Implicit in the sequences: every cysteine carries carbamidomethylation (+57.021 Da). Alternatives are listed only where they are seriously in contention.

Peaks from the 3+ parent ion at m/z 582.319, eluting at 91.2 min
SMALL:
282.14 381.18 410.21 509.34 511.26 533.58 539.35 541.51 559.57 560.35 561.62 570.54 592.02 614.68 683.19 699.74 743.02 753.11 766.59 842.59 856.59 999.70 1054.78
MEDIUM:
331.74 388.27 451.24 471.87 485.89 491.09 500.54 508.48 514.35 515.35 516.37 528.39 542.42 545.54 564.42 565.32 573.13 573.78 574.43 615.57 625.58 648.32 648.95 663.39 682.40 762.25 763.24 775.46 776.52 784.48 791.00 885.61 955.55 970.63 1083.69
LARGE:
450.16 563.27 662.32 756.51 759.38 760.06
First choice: VKPALEQGFIVLCDR (0.99)
PTMs: only the fixed ones
Formula: C78H129N21O22S
Backbone bonds with an ion: 6 of 14
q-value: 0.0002
Protein: Thymidylate kinase (tmk, P37537)
Location: 82-96
Taxon: Bacillus subtilis
Residues whose order the peaks leave open: V1-K2, P3-Q7, G8-F9, C13-R15
Peak labels:
450.16: y3
563.27: y4
282.14: y4²⁺
662.32: y5
331.74: y5²⁺
775.46: y6
388.27: y6²⁺
759.38: y13²⁺
766.59: b7
970.63: b9
485.89: b9²⁺
1083.69: b10
542.42: b10²⁺
592.02: b11²⁺
648.32: b12²⁺
451.24: y3 isotope
564.42: y4 isotope
663.39: y5 isotope
776.52: y6 isotope

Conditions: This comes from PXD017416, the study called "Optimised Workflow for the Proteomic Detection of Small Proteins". Sample from Bacillus subtilis subsp. subtilis str. 168. Digestion enzyme: trypsin. Peptide fragmentation: CID. Expect fragment mass errors of up to 0.5 m/z.